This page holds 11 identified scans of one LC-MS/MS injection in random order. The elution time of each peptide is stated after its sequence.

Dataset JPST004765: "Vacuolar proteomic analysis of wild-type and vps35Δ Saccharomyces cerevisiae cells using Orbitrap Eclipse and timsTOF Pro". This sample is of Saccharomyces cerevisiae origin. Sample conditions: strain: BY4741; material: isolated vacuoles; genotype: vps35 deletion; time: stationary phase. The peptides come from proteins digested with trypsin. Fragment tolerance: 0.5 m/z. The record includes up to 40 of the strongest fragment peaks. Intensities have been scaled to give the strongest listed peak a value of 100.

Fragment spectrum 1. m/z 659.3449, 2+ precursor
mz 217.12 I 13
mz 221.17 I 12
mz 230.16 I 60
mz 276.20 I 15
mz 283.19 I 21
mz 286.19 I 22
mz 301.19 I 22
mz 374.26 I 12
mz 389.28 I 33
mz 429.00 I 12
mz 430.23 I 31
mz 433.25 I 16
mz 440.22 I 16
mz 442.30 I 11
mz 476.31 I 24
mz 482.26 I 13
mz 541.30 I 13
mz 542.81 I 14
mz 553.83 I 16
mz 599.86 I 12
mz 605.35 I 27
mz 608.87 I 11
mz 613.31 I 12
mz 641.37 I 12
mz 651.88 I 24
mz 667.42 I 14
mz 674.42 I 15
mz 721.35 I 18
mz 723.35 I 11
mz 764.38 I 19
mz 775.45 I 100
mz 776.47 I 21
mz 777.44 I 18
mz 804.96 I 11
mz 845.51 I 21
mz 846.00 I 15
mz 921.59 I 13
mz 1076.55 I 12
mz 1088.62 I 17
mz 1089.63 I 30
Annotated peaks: 230.16 (b2+) | 276.20 (y2+) | 283.19 (b3-H2O+) | 301.19 (b3+) | 389.28 (y3+) | 430.23 (b4+) | 476.31 (y4+) | 605.35 (y5+) | 608.87 (y11++) | 775.45 (y7+) | 776.47 (y7+ M+1) | 1088.62 (y10+)
Putative peptide: TQAELGLESLEK
Probability: 99%
Eluted at 16.2 min

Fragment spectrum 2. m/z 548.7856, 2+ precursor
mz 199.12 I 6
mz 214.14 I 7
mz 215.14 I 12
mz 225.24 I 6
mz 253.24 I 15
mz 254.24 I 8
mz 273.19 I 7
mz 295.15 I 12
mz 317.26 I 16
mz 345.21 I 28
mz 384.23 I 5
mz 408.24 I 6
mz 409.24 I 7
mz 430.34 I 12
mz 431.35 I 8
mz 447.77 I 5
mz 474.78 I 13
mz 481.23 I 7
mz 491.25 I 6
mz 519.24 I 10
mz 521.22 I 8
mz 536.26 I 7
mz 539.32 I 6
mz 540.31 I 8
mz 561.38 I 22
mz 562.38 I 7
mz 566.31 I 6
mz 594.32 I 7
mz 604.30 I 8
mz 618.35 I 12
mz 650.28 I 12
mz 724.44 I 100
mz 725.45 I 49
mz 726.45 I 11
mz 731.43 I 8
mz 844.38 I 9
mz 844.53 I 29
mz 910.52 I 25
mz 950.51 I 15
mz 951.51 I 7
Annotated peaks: 317.26 (y3+) | 345.21 (a2+) | 430.34 (y4+) | 519.24 (b3-NH3+) | 536.26 (b3+) | 561.38 (y5+) | 562.38 (y5+ M+1) | 724.44 (y6+) | 725.45 (y6+ M+1) | 910.52 (y7+) | 950.51 (b7+) | 951.51 (b7+ M+1)
Putative peptide: WWYMLLGK
Probability: 99%
Eluted at 24.1 min

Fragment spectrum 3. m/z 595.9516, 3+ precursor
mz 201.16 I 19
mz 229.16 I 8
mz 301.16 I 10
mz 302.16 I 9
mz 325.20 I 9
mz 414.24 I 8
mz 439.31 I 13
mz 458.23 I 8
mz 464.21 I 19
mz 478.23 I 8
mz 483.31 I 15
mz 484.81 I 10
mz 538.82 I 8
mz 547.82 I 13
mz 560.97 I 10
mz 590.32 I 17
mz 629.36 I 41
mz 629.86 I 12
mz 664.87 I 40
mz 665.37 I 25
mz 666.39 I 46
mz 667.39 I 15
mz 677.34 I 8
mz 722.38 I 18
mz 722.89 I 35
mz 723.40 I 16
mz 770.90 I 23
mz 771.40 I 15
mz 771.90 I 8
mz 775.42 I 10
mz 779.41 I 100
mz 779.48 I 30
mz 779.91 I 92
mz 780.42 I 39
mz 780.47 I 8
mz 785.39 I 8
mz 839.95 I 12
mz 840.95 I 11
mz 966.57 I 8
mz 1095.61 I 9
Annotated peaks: 201.16 (a2+) | 229.16 (b2+) | 325.20 (b3-H2O+) | 458.23 (b4+) | 483.31 (y7++) | 538.82 (y8-H2O++) | 547.82 (y8++) | 560.97 (b9++) | 590.32 (parent-H2O+++) | 629.36 (y9++) | 664.87 (y10++) | 666.39 (y5+) | 667.39 (y5+ M+1) | 722.38 (y11++) | 779.48 (y6+)
Putative peptide: DLNDAYEWLNNYKK
Probability: 99%
Eluted at 19.0 min

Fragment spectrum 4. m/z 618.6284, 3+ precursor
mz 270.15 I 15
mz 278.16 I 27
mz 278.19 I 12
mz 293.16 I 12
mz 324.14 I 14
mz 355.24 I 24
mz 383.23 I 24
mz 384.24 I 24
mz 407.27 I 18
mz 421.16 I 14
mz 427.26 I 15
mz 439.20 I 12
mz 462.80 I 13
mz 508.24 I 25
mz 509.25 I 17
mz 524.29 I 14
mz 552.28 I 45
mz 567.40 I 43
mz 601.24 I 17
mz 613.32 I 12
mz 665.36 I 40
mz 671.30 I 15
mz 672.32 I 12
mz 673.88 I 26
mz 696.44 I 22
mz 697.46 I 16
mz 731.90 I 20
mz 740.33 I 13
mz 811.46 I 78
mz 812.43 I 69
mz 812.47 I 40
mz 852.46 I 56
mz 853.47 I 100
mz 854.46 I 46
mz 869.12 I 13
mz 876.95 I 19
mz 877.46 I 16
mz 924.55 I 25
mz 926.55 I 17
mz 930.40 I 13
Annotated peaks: 462.80 (y8++) | 508.24 (b4+) | 567.40 (y5+) | 671.30 (b5+) | 673.88 (y11++) | 696.44 (y6+) | 811.46 (y7+) | 876.95 (y14++) | 924.55 (y8+) | 930.40 (b7+)
Putative peptide: TEYNYC[Carbamidomethyl]VLDEGHIIK
Probability: 99%
Eluted at 16.1 min

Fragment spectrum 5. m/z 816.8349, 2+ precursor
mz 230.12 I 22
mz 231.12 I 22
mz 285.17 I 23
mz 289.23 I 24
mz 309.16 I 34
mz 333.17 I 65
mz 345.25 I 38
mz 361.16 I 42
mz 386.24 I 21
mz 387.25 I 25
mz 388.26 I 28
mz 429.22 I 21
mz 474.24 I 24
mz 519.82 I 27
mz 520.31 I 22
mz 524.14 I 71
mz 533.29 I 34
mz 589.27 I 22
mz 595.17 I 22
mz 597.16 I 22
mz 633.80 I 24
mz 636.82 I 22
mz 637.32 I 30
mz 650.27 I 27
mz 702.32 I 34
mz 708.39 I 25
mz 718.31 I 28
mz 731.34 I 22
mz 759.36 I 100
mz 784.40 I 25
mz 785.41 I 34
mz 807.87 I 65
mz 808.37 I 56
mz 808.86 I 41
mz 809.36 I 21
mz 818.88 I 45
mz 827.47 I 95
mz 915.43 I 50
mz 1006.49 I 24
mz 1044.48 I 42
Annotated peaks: 230.12 (b3+) | 289.23 (y3+) | 333.17 (a4+) | 361.16 (b4+) | 386.24 (y4-H2O+) | 387.25 (y4-NH3+) | 474.24 (b5+) | 533.29 (y5+) | 589.27 (b6+) | 636.82 (y11++) | 702.32 (y12++) | 708.39 (b13++) | 718.31 (b7+) | 759.36 (y14++) | 784.40 (y7+) | 807.87 (parent-H2O++) | 915.43 (y8+) | 1044.48 (y9+)
Putative peptide: DGGMLDEMNHEDAAK
Probability: 99%
Eluted at 12.4 min

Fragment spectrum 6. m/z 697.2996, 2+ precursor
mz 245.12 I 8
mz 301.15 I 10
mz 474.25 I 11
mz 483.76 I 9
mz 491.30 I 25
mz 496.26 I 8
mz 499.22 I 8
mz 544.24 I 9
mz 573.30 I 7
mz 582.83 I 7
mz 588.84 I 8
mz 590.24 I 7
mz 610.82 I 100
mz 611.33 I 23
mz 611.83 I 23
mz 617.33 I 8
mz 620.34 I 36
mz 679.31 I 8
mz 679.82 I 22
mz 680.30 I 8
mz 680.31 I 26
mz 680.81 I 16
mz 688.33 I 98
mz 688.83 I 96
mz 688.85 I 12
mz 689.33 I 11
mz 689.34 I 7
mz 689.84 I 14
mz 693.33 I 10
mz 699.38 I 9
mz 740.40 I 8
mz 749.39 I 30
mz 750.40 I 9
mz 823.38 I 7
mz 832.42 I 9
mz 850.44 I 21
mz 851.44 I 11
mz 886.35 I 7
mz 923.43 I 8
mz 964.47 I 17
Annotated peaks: 301.15 (b3+) | 474.25 (y4-NH3+) | 491.30 (y4+) | 544.24 (b5+) | 617.33 (a6+) | 620.34 (y5+) | 688.33 (parent-H2O++) | 749.39 (y6+) | 750.40 (y6+ M+1) | 832.42 (y7-H2O+) | 850.44 (y7+) | 851.44 (y7+ M+1) | 886.35 (b8-NH3+) | 964.47 (y8+)
Putative peptide: QGDENTEEC[Carbamidomethyl]AIK
Probability: 99%
Eluted at 7.8 min

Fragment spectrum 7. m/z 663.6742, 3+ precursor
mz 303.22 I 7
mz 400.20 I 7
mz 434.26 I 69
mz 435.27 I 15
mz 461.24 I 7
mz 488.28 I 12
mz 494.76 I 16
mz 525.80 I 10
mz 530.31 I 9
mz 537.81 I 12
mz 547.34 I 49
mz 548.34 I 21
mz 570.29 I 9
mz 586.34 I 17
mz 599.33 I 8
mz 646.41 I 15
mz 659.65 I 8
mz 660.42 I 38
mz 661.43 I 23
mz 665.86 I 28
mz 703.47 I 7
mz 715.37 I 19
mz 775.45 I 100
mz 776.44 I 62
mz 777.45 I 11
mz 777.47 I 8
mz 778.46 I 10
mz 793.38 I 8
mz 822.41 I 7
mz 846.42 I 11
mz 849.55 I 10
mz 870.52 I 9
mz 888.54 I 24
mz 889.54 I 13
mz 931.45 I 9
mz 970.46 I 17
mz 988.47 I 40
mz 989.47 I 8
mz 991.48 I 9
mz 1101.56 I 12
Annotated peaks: 303.22 (y2+) | 434.26 (y3+) | 435.27 (y3+ M+1) | 494.76 (b9++) | 547.34 (y4+) | 548.34 (y4+ M+1) | 586.34 (b5+) | 660.42 (y5+) | 715.37 (b6+) | 775.45 (y6+) | 776.44 (y6+ M+1) | 870.52 (y7-H2O+) | 888.54 (y7+) | 889.54 (y7+ M+1) | 931.45 (b8+) | 970.46 (b9-H2O+) | 988.47 (b9+) | 989.47 (b9+ M+1) | 1101.56 (b10+)
Putative peptide: VSHYVEESGLLDILMQR
Probability: 99%
Eluted at 23.3 min

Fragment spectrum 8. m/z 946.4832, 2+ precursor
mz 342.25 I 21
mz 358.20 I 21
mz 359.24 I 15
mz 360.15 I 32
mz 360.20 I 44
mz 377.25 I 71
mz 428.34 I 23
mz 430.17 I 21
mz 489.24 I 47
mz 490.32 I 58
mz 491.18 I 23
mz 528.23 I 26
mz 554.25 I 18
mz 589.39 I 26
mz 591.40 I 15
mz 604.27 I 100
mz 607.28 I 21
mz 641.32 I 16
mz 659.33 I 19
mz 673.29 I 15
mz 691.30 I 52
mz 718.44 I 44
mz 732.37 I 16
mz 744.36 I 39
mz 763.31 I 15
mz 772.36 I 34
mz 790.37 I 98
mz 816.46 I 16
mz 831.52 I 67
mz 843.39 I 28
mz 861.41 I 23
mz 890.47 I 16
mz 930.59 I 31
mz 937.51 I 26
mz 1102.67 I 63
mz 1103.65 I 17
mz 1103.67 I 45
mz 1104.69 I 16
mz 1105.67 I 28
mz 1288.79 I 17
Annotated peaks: 342.25 (b3-H2O+) | 360.20 (b3+) | 377.25 (y3+) | 489.24 (b4+) | 490.32 (y4+) | 491.18 (y4+ M+1) | 589.39 (y5+) | 604.27 (b5+) | 673.29 (b6-H2O+) | 691.30 (b6+) | 718.44 (y6+) | 772.36 (b7-H2O+) | 790.37 (b7+) | 831.52 (y7+) | 843.39 (b8-H2O+) | 861.41 (b8+) | 930.59 (y8+) | 937.51 (parent-H2O++) | 1102.67 (y10+) | 1103.65 (y10+ M+1) | 1288.79 (y12+)
Putative peptide: LMDEDSVATVIEVIETK
Probability: 99%
Eluted at 25.8 min

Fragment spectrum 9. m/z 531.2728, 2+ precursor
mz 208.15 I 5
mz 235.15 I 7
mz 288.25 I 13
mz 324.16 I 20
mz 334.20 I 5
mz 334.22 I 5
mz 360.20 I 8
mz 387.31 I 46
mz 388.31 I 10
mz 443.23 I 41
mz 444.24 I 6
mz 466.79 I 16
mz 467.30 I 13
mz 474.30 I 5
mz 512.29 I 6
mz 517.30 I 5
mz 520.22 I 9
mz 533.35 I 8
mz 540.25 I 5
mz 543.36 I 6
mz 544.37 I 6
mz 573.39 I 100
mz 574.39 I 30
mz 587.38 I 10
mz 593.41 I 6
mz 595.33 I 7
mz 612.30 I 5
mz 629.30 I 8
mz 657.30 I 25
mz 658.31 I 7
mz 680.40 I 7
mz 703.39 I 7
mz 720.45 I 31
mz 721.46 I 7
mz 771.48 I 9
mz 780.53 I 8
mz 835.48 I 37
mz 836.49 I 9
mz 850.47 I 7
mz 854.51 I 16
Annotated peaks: 288.25 (y2+) | 324.16 (b3-H2O+) | 387.31 (y3+) | 388.31 (y3+ M+1) | 466.79 (y7++) | 573.39 (y4+) | 574.39 (y4+ M+1) | 657.30 (b5-H2O+) | 703.39 (y5-NH3+) | 720.45 (y5+) | 721.46 (y5+ M+1) | 835.48 (y6+) | 836.49 (y6+ M+1)
Putative peptide: EPDFWVIR
Probability: 99%
Eluted at 20.8 min

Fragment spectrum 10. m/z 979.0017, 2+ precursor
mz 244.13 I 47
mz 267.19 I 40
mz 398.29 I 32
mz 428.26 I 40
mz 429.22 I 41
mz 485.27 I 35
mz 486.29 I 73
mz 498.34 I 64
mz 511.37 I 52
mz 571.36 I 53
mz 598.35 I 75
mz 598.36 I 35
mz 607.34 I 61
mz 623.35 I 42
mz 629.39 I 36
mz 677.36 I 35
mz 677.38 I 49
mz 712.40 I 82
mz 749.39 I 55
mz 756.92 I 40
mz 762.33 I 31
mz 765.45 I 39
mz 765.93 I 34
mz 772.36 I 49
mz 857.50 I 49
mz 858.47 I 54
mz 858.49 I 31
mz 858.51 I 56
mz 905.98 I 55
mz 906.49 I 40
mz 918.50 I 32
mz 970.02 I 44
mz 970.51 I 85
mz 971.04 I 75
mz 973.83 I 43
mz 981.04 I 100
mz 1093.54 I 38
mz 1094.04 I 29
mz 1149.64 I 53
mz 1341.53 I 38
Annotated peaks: 244.13 (b2+) | 428.26 (b4+) | 485.27 (b5+) | 498.34 (y4+) | 598.35 (b6+) | 623.35 (y11++) | 629.39 (y5+) | 712.40 (b7+) | 765.45 (y14++) | 857.50 (y7+) | 905.98 (b17++) | 906.49 (b9+) | 970.02 (parent-H2O++)
Putative peptide: NEALGLNPPHGLDMHITK
Probability: 99%
Eluted at 16.5 min

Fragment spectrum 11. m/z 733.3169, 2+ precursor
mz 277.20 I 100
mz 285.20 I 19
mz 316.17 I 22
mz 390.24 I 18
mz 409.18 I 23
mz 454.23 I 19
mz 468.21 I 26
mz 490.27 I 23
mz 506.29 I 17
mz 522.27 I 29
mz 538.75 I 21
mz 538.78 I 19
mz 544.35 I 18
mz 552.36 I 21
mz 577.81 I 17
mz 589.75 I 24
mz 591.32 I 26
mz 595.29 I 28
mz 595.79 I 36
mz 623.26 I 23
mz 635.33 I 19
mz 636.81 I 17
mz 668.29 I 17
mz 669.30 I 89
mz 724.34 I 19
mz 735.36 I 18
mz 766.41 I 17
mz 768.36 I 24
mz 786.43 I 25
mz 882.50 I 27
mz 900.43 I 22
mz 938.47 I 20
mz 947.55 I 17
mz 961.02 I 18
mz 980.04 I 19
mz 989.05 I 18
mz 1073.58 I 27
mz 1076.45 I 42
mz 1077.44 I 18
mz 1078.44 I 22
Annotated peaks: 277.20 (b2+) | 390.24 (b3+) | 522.27 (y4+) | 538.75 (y8++) | 595.29 (y9++) | 669.30 (y5+) | 724.34 (parent-H2O++) | 1076.45 (y8+) | 1077.44 (y8+ M+1)
Putative peptide: YLIDEYM[Oxidation]MESR
Probability: 85%
Close rivals: YLIDEYMM[Oxidation]ESR 10%
The doubt is over which residue is modified.
Eluted at 16.2 min